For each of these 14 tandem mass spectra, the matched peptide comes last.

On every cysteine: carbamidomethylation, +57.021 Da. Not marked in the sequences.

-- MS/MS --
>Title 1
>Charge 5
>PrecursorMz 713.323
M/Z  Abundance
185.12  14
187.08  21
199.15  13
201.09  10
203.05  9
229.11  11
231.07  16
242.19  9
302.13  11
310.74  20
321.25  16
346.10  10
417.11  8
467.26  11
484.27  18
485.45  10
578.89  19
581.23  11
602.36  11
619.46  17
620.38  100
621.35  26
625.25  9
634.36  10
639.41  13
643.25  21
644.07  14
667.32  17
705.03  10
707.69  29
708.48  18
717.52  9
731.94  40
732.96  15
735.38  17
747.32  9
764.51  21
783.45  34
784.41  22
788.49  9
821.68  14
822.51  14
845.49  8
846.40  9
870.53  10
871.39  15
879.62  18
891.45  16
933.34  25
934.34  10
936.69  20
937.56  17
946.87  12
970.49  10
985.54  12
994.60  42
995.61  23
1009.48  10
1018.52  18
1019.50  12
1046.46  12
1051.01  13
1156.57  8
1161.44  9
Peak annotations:
m/z 310.74: y_5^2+
m/z 321.25: y_2
m/z 467.26: b_8^2+
m/z 578.89: y_10^2+
m/z 602.36: y_5-H2O
m/z 620.38: y_5
m/z 621.35: y_5 13C
m/z 625.25: y_16^3+
m/z 667.32: b_12^2+
m/z 731.94: b_13^2+
m/z 735.38: y_6
m/z 747.32: b_6
m/z 764.51: y_13^2+
m/z 788.49: b_14^2+
m/z 871.39: y_7
m/z 879.62: y_15^2+
m/z 933.34: b_8
m/z 934.34: b_8 13C
m/z 970.49: y_8
m/z 994.60: y_17^2+
m/z 1018.52: b_18^2+ or a_9
m/z 1046.46: b_9
m/z 1051.01: y_18^2+
m/z 1156.57: y_10
m/z 1161.44: b_10
Match: K[Label:13C(6)15N(2)]K[Label:13C(6)15N(2)]EDDDGEIDDGEIDDDDLEEGEVK[Label:13C(6)15N(2)]DPSDR[Label:13C(6)15N(4)]K[Label:13C(6)15N(2)], 99%
Cleavages seen: 16 of 30 | Protein match: Zinc finger CCCH domain-containing protein 18 (ZC3H18, Q86VM9) | Order taken from the database: K1-D6, G7-E8, D11-G12, L19-E21, G22-E23, P27-D29, R30-K31

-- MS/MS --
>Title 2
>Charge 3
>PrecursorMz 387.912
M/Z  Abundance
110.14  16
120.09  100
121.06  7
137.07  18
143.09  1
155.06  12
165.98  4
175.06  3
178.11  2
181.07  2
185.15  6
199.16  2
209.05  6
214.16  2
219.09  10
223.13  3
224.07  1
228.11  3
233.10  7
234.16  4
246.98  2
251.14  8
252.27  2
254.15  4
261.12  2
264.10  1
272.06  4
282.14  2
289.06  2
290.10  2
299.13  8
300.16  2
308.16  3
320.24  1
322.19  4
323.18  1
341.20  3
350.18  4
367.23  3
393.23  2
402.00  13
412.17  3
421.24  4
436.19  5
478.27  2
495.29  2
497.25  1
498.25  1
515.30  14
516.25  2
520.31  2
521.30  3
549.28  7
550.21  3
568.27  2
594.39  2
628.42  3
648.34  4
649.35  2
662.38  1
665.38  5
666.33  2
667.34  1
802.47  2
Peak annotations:
m/z 110.14: imm(H)
m/z 120.09: imm(F)
m/z 137.07: y_1-H2O
m/z 155.06: y_1
m/z 219.09: a_2
m/z 254.15: y_2
m/z 350.18: y_3-NH3
m/z 367.23: y_3
m/z 402.00: y_7^2+
m/z 478.27: y_4-NH3
m/z 568.27: b_5
m/z 594.39: y_5
m/z 665.38: y_6
m/z 666.33: y_6 13C
Match: FVLHAVQLVK[Label:13C(6)15N(2)], 99%
Cleavages seen: 6 of 9 | Protein match: Tripeptidyl-peptidase 2 (TPP2, P29144) | Order taken from the database: F1-L3, V6-Q7

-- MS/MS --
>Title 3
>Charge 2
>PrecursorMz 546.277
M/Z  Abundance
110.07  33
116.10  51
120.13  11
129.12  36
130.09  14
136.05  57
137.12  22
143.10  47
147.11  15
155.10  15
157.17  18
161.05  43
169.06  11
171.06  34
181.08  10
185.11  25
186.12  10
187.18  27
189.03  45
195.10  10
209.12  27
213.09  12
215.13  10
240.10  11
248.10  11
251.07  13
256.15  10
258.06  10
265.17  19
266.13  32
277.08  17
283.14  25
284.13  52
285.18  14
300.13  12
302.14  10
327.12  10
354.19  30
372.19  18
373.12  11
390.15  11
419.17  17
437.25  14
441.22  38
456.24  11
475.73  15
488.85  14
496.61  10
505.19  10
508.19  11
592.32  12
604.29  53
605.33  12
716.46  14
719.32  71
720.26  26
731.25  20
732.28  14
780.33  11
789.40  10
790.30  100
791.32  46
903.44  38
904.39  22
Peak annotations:
m/z 136.05: imm(Y)
m/z 155.10: y_1
m/z 161.05: a_2
m/z 171.06: b_2-H2O
m/z 189.03: b_2
m/z 265.17: y_2-H2O
m/z 266.13: y_2-NH3
m/z 283.14: y_2
m/z 284.13: b_3-H2O
m/z 302.14: b_3
m/z 354.19: y_3
m/z 441.22: y_4
m/z 604.29: y_5
m/z 605.33: y_5 13C
m/z 719.32: y_6
m/z 790.30: y_7
m/z 791.32: y_7 13C
m/z 903.44: y_8
m/z 904.39: y_8 13C
Match: STLADYSAQK[Label:13C(6)15N(2)], 99%
Cleavages seen: 8 of 9 | Protein match: Apoptotic chromatin condensation inducer in the nucleus (ACIN1, Q9UKV3) | Order taken from the database: S1-T2

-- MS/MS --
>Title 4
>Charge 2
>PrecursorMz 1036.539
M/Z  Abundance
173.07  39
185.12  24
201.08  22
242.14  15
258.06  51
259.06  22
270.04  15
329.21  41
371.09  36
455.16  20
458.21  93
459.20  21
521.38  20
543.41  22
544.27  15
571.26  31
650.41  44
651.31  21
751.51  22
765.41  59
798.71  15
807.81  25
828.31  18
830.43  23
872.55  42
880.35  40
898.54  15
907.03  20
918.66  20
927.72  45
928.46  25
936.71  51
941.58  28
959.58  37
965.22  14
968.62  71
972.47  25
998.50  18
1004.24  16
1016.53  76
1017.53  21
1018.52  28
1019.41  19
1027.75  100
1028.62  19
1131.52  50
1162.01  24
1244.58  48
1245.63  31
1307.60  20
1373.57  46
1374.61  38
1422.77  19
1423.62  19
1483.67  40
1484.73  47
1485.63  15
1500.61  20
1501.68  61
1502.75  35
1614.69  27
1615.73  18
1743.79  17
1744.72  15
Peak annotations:
m/z 173.07: a_2
m/z 201.08: b_2
m/z 329.21: b_3
m/z 458.21: b_4
m/z 459.20: b_4 13C
m/z 521.38: y_4
m/z 571.26: b_5
m/z 650.41: y_5
m/z 651.31: y_5 13C
m/z 751.51: y_12^2+
m/z 765.41: y_6
m/z 807.81: y_13^2+
m/z 828.31: b_7
m/z 872.55: y_14^2+
m/z 880.35: y_7
m/z 936.71: y_15^2+
m/z 941.58: b_8
m/z 959.58: b_16^2+
m/z 998.50: y_8-H2O
m/z 1016.53: y_8
m/z 1017.53: y_8 13C
m/z 1027.75: precursor-H2O^2+
m/z 1131.52: y_9
m/z 1244.58: y_10
m/z 1245.63: y_10 13C
m/z 1307.60: b_11
m/z 1373.57: y_11
m/z 1374.61: y_11 13C
m/z 1422.77: b_12
m/z 1423.62: b_12 13C
m/z 1484.73: y_12-NH3
m/z 1485.63: y_12-NH3 13C
m/z 1501.68: y_12
m/z 1502.75: y_12 13C
m/z 1614.69: y_13
m/z 1615.73: y_13 13C
m/z 1743.79: y_14
m/z 1744.72: y_14 13C
Match: SIQEIQELDK[Label:13C(6)15N(2)]DDESLR[Label:13C(6)15N(4)]K[Label:13C(6)15N(2)], 99%
Cleavages seen: 13 of 16 | Protein match: Rho GDP-dissociation inhibitor 1 (ARHGDIA, P52565) | Order taken from the database: S1-I2, S14-R16

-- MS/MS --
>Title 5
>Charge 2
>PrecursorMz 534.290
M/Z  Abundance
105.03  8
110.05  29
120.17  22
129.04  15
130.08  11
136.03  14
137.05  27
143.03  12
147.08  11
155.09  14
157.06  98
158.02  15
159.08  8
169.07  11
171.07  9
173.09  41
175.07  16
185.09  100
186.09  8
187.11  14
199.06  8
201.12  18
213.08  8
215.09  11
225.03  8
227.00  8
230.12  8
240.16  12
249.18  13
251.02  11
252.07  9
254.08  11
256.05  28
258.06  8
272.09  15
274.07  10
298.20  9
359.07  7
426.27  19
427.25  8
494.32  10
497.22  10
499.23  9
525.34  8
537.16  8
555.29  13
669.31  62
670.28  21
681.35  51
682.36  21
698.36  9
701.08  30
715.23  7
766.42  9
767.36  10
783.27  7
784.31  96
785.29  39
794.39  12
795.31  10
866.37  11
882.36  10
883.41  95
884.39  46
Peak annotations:
m/z 157.06: a_2
m/z 185.09: y_1 or b_2
m/z 298.20: y_2
m/z 426.27: y_3
m/z 525.34: precursor-H2O^2+
m/z 555.29: y_4
m/z 669.31: y_5
m/z 670.28: y_5 13C
m/z 767.36: y_6-NH3
m/z 784.31: y_6
m/z 785.29: y_6 13C
m/z 866.37: b_8-NH3 or y_7-NH3
m/z 883.41: y_7
m/z 884.39: y_7 13C
Match: ALVDNEQLR[Label:13C(6)15N(4)], 99%
Cleavages seen: 6 of 8 | Protein match: Huntingtin-interacting protein 1-related protein (HIP1R, O75146) | Order taken from the database: A1-L2, L8-R9

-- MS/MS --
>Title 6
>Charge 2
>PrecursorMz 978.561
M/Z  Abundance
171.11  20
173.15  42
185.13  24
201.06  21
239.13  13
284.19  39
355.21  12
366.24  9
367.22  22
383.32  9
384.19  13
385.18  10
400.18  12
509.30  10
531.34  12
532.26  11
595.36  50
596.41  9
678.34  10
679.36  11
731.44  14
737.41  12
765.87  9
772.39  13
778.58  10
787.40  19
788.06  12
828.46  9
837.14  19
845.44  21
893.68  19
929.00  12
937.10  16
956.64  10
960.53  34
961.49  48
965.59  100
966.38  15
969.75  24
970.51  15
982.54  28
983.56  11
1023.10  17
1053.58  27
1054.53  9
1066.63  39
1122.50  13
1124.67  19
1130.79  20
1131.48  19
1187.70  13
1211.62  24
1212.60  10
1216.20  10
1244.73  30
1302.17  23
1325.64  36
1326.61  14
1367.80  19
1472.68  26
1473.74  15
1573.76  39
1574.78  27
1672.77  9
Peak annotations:
m/z 171.11: b_2
m/z 185.13: y_1
m/z 284.19: b_3
m/z 355.21: a_4
m/z 383.32: b_4
m/z 595.36: y_5
m/z 596.41: y_5 13C
m/z 731.44: y_6
m/z 737.41: y_13^2+
m/z 787.40: y_14^2+
m/z 828.46: y_7-NH3
m/z 837.14: y_15^2+
m/z 845.44: y_7
m/z 893.68: y_16^2+
m/z 929.00: y_17^2+
m/z 965.59: y_8-NH3
m/z 969.75: precursor-H2O^2+
m/z 982.54: y_8
m/z 983.56: y_8 13C
m/z 1053.58: y_9
m/z 1054.53: y_9 13C
m/z 1124.67: y_10
m/z 1211.62: y_11
m/z 1212.60: y_11 13C
m/z 1325.64: y_12
m/z 1326.61: y_12 13C
m/z 1472.68: y_13
m/z 1473.74: y_13 13C
m/z 1573.76: y_14
m/z 1574.78: y_14 13C
m/z 1672.77: y_15
Match: VALVTFNSAAHNK[Label:13C(6)15N(2)]PSLIR[Label:13C(6)15N(4)], 99%
Cleavages seen: 14 of 17 | Protein match: Cullin-associated NEDD8-dissociated protein 1 (CAND1, Q86VP6) | Order taken from the database: P14-I17

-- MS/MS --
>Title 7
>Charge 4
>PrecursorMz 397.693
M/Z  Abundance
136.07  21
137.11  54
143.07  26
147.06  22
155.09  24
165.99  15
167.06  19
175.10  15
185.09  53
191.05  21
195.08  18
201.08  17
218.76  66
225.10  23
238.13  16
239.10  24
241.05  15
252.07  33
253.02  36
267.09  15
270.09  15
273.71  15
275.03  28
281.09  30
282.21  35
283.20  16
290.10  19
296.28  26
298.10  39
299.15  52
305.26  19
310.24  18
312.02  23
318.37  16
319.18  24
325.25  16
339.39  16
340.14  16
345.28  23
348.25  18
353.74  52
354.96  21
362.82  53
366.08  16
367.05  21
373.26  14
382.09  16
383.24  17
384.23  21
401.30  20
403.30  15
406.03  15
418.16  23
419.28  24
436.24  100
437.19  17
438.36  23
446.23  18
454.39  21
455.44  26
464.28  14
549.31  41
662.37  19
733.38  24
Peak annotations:
m/z 167.06: y_1-H2O
m/z 185.09: y_1
m/z 218.76: y_3^2+
m/z 270.09: a_2
m/z 298.10: b_2
m/z 299.15: y_2
m/z 319.18: b_5^2+
m/z 353.74: b_6-H2O^2+
m/z 362.82: b_6^2+
m/z 436.24: y_3
m/z 437.19: y_3 13C
m/z 549.31: y_4
m/z 662.37: y_5
m/z 733.38: y_6
Match: CHTTHSMALIHNR[Label:13C(6)15N(4)], 99%
Cleavages seen: 9 of 12 | Protein match: DNA replication licensing factor MCM4 (MCM4, P33991) | Order taken from the database: C1-H2, T3-H5

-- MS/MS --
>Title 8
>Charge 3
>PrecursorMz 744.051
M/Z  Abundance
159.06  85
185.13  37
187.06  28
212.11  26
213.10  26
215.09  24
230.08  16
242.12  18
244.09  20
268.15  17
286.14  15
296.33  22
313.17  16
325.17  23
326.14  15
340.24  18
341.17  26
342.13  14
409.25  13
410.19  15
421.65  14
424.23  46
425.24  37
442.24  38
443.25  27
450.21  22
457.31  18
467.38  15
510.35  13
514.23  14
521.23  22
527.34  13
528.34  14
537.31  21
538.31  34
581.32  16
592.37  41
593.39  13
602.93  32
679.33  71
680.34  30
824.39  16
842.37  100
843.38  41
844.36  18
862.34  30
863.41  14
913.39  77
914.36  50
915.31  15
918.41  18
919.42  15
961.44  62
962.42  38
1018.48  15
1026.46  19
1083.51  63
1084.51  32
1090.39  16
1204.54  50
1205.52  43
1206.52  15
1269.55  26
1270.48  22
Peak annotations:
m/z 159.06: imm(W)
m/z 185.13: y_1
m/z 268.15: b_3
m/z 313.17: y_2
m/z 340.24: y_6^2+
m/z 410.19: a_5
m/z 421.65: y_7^2+
m/z 424.23: y_11^3+
m/z 450.21: y_3
m/z 521.23: y_4
m/z 592.37: y_5
m/z 593.39: y_5 13C
m/z 602.93: b_12^2+
m/z 679.33: y_6
m/z 680.34: y_6 13C
m/z 824.39: y_7-H2O
m/z 842.37: y_7
m/z 843.38: y_7 13C
m/z 862.34: b_9
m/z 863.41: b_9 13C
m/z 913.39: y_8
m/z 914.36: y_8 13C
m/z 961.44: b_10
m/z 962.42: b_10 13C
m/z 1026.46: y_9
m/z 1083.51: y_10
m/z 1084.51: y_10 13C
m/z 1204.54: b_12
m/z 1205.52: b_12 13C
m/z 1269.55: y_11
m/z 1270.48: y_11 13C
Match: GPLLGHTDAVWGLAYSAAHQR[Label:13C(6)15N(4)], 99%
Cleavages seen: 13 of 20 | Protein match: Striatin (STRN, O43815) | Order taken from the database: G1-L3, L4-A9

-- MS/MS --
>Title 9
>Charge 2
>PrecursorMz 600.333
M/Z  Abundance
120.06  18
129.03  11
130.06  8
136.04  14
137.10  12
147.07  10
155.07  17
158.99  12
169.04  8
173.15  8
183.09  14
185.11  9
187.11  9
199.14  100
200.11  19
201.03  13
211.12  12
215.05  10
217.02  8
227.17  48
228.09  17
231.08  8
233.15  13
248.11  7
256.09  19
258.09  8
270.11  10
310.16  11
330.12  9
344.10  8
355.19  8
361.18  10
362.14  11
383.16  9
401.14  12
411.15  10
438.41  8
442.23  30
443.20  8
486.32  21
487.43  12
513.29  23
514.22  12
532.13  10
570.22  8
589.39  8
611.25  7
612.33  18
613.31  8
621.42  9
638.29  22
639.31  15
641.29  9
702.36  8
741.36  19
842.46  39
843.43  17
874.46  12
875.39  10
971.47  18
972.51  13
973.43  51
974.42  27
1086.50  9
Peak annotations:
m/z 155.07: y_1
m/z 158.99: imm(W)
m/z 199.14: a_2
m/z 227.17: b_2
m/z 256.09: y_2
m/z 330.12: a_3
m/z 442.23: y_3
m/z 443.20: y_3 13C
m/z 513.29: y_4
m/z 570.22: b_5-H2O
m/z 612.33: y_5
m/z 613.31: y_5 13C
m/z 741.36: y_6
m/z 842.46: y_7
m/z 843.43: y_7 13C
m/z 973.43: y_8
m/z 974.42: y_8 13C
m/z 1086.50: y_9
Match: LLMTEVAWTK[Label:13C(6)15N(2)], 99%
Cleavages seen: 9 of 9 | Protein match: Insulin-degrading enzyme (IDE, P14735) | Order taken from the database: none

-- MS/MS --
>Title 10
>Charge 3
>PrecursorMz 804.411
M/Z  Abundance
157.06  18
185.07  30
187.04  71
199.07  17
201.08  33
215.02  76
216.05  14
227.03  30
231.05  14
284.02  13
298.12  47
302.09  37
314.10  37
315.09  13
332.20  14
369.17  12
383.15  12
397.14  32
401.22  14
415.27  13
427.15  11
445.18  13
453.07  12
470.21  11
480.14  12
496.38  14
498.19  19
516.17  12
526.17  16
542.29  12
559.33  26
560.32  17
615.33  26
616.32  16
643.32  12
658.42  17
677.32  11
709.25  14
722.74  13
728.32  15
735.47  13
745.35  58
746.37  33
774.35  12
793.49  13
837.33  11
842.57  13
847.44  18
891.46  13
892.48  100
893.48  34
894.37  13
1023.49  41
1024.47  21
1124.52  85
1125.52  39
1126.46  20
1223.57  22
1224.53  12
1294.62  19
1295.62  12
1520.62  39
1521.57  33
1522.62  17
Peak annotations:
m/z 185.07: y_1
m/z 187.04: a_2
m/z 215.02: b_2
m/z 314.10: b_3
m/z 332.20: y_2
m/z 397.14: b_4-H2O
m/z 415.27: b_4
m/z 427.15: y_3-H2O
m/z 445.18: y_3
m/z 516.17: a_5
m/z 526.17: b_5-H2O
m/z 542.29: y_4-NH3
m/z 559.33: y_4 or b_10^2+
m/z 615.33: b_6
m/z 658.42: y_5
m/z 728.32: b_7
m/z 745.35: y_6
m/z 746.37: y_6 13C
m/z 842.57: y_14^2+
m/z 891.46: b_8
m/z 892.48: y_7
m/z 893.48: y_7 13C
m/z 1023.49: y_8
m/z 1024.47: y_8 13C
m/z 1124.52: y_9
m/z 1125.52: y_9 13C
m/z 1223.57: y_10
m/z 1224.53: y_10 13C
m/z 1294.62: y_11
m/z 1295.62: y_11 13C
m/z 1520.62: y_13
m/z 1521.57: y_13 13C
Match: DVVTEAIYPEAVTMFSVNLFR[Label:13C(6)15N(4)], 99%
Cleavages seen: 16 of 20 | Protein match: Serine/threonine-protein phosphatase 2A 56 kDa regulatory subunit delta isoform (PPP2R5D, Q14738) | Order taken from the database: D1-V2, E5-A6, P9-E10, V17-N18

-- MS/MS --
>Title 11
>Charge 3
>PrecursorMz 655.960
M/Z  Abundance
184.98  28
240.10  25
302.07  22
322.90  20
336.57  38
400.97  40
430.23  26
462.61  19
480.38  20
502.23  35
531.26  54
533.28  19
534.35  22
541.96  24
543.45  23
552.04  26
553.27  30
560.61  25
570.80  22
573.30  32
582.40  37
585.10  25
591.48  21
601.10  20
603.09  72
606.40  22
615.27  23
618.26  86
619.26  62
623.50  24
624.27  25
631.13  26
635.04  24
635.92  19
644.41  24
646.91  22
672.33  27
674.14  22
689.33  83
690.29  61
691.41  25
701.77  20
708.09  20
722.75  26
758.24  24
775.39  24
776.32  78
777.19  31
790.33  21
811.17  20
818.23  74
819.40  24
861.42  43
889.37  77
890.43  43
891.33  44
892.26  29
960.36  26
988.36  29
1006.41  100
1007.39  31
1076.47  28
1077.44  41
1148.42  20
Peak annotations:
m/z 302.07: b_5^2+ or a_2
m/z 430.23: y_4
m/z 502.23: b_4
m/z 531.26: y_5
m/z 618.26: y_6
m/z 672.33: y_7-NH3 or b_6-H2O
m/z 689.33: y_7
m/z 776.32: y_8
m/z 777.19: y_8 13C
m/z 790.33: y_16^2+ or a_7
m/z 889.37: b_8
m/z 890.43: b_8 13C
m/z 891.33: y_9 or b_18^2+
m/z 960.36: b_9
m/z 988.36: y_10-H2O
m/z 1006.41: y_10
m/z 1007.39: y_10 13C
m/z 1077.44: y_11
m/z 1148.42: y_12
Match: YR[Label:13C(6)15N(4)]GDTSQAADDSASTTGSR[Label:13C(6)15N(4)], 99%
Cleavages seen: 9 of 18 | Protein match: Zinc finger and BTB domain-containing protein 1 (ZBTB1, Q9Y2K1) | Order taken from the database: Y1-D4, T5-Q7, T16-R19

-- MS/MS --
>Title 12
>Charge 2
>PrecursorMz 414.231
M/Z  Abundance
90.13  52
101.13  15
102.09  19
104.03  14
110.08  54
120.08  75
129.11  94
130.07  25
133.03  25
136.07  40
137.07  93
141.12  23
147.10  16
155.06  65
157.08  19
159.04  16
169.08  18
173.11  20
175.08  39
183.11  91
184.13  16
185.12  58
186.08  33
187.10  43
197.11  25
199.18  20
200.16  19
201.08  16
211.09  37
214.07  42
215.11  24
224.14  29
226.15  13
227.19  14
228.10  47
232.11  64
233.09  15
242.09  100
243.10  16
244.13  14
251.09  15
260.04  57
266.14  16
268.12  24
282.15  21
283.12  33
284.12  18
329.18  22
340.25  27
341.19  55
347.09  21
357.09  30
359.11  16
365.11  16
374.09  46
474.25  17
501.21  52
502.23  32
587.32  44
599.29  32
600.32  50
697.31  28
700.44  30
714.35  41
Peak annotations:
m/z 137.07: y_1-H2O
m/z 155.06: y_1
m/z 211.09: b_2-NH3
m/z 224.14: y_2-H2O
m/z 228.10: b_2
m/z 242.09: y_2
m/z 251.09: y_4^2+
m/z 341.19: y_3
m/z 501.21: y_4
m/z 600.32: y_5
m/z 697.31: y_6-NH3
m/z 714.35: y_6
Match: LNVCVSK[Label:13C(6)15N(2)], 99%
Cleavages seen: 6 of 6 | Order taken from the database: none

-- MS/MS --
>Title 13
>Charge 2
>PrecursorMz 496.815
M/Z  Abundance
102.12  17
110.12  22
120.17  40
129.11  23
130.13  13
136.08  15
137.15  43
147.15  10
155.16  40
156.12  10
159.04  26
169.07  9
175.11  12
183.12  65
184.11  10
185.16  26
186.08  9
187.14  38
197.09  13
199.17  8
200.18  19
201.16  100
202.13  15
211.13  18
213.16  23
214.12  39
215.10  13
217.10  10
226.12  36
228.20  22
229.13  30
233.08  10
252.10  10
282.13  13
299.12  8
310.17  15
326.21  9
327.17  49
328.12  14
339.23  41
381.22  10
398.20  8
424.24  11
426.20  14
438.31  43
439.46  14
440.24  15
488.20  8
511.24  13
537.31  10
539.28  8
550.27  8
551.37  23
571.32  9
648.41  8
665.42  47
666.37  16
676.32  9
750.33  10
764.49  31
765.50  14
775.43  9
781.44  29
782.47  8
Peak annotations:
m/z 102.12: a_1
m/z 137.15: y_1-H2O
m/z 155.16: y_1
m/z 201.16: a_2
m/z 211.13: b_2-H2O
m/z 226.12: y_2
m/z 229.13: b_2
m/z 310.17: b_3-H2O
m/z 339.23: y_3
m/z 424.24: b_4-H2O
m/z 438.31: y_4
m/z 439.46: y_4 13C
m/z 537.31: b_5-H2O
m/z 551.37: y_5
m/z 648.41: y_6-NH3
m/z 665.42: y_6
m/z 666.37: y_6 13C
m/z 764.49: y_7
m/z 765.50: y_7 13C
Match: EVVNIVLAK[Label:13C(6)15N(2)], 99%
Cleavages seen: 7 of 8 | Protein match: Ligand-dependent nuclear receptor-interacting factor 1 (LRIF1, Q5T3J3) | Order taken from the database: E1-V2

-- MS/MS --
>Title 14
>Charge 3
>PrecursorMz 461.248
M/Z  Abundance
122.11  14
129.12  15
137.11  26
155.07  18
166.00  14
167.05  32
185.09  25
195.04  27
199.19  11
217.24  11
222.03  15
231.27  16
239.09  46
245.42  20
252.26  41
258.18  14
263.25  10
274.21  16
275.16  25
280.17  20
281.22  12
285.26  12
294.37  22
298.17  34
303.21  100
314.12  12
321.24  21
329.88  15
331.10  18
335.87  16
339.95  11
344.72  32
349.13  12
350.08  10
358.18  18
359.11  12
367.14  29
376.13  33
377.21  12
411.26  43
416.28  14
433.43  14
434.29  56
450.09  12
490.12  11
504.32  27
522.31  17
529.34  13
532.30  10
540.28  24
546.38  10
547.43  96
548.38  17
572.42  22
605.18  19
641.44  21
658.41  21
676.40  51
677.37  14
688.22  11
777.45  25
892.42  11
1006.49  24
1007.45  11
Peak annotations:
m/z 137.11: y_1-H2O
m/z 155.07: y_1
m/z 239.09: b_2
m/z 274.21: y_4^2+
m/z 298.17: y_7^3+
m/z 303.21: b_5^2+ or y_2-H2O
m/z 321.24: y_2
m/z 344.72: b_6-H2O^2+
m/z 358.18: b_3-H2O
m/z 376.13: b_3
m/z 377.21: b_3 13C
m/z 416.28: y_3-H2O
m/z 434.29: y_3
m/z 490.12: b_4
m/z 522.31: b_9-H2O^2+
m/z 529.34: y_4-H2O
m/z 547.43: y_4
m/z 548.38: y_4 13C
m/z 572.42: y_9^2+
m/z 605.18: b_5
m/z 676.40: y_5
m/z 677.37: y_5 13C
m/z 688.22: b_6-H2O
m/z 777.45: y_6
m/z 892.42: y_7
m/z 1006.49: y_8
m/z 1007.45: y_8 13C
Match: THHNDTELIR[Label:13C(6)15N(4)]K[Label:13C(6)15N(2)], 99%
Cleavages seen: 9 of 10 | Protein match: GMP synthase [glutamine-hydrolyzing] (GMPS, P49915) | Order taken from the database: T1-H2

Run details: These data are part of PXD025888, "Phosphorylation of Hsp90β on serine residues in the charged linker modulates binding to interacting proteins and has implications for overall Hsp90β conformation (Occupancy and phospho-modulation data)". The specimen is from Homo sapiens. Acquisition instrument: Orbitrap Fusion. Fragment masses are of low resolution, good to about 0.5 m/z.